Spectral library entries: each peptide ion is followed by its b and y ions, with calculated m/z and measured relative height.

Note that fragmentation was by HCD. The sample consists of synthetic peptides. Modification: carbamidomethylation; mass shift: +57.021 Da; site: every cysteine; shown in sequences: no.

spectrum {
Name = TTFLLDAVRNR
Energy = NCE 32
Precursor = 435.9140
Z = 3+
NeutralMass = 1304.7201
ProductMz,I,assignment
203.103,10,b2+
289.162,2,y2+
308.188,36,y5++
365.701,5,y6++
422.243,28,y7++
478.785,53,y8++
552.320,100,y9++
602.844,17,y10++
615.369,3,y5+
730.395,4,y6+
843.480,4,y7+
}

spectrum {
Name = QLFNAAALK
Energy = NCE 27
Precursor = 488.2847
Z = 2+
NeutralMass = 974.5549
ProductMz,I,assignment
147.113,33,y1+
242.150,17,b2+
260.197,21,y2+
294.179,1,y6++
331.234,24,y3+
367.713,26,y7++
389.218,4,b3+
402.271,29,y4+
424.255,1,y8++
473.308,47,y5+
587.351,71,y6+
734.420,100,y7+
829.457,2,b8+
847.504,9,y8+
}

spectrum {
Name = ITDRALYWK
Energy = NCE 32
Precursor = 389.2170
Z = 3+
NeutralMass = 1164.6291
ProductMz,I,assignment
147.113,100,y1+
215.139,5,b2+
279.156,3,b5++
333.192,53,y2+
417.229,2,b7++
418.742,21,y6++
486.267,3,b4+
496.255,14,y3+
526.780,89,y8++
557.304,78,b5+
609.340,4,y4+
670.388,4,b6+
680.377,5,y5+
836.478,1,y6+
951.505,2,y7+
}

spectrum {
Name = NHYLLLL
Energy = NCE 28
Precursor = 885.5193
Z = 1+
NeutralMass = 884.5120
ProductMz,I,assignment
252.109,67,b2+
415.172,96,b3+
528.257,100,b4+
641.341,100,b5+
754.425,70,b6+
}

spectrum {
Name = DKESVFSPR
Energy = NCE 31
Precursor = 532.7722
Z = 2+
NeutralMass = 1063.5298
ProductMz,I,assignment
175.119,9,y1+
244.129,28,b2+
272.172,8,y2+
359.204,14,y3+
373.172,29,b3+
460.204,7,b4+
475.259,31,y8++
506.272,47,y4+
559.272,5,b5+
605.341,20,y5+
692.373,84,y6+
706.341,2,b6+
793.373,2,b7+
821.415,100,y7+
}

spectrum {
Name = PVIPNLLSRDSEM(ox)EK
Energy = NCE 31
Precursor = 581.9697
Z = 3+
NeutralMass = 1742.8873
ProductMz,I,assignment
147.113,4,y1+
197.128,69,b2+
212.099,4,y3++
276.155,2,y2+
310.213,11,b3+
423.191,2,y3+
612.300,1,y10++
639.265,2,y5+
669.322,4,y11++
717.848,100,y12++
774.390,36,y13++
823.925,8,y14++
997.425,1,y8+
1110.510,1,y9+
}

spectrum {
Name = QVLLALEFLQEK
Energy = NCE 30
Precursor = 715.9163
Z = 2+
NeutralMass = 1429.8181
ProductMz,I,assignment
147.113,5,y1+
228.134,46,b2+
276.155,8,y2+
341.218,33,b3+
404.214,15,y3+
454.302,7,b4+
517.298,17,y4+
525.340,6,b5+
664.366,30,y5+
793.409,40,y6+
906.493,66,y7+
977.530,100,y8+
1090.614,56,y9+
1203.698,68,y10+
1302.767,2,y11+
}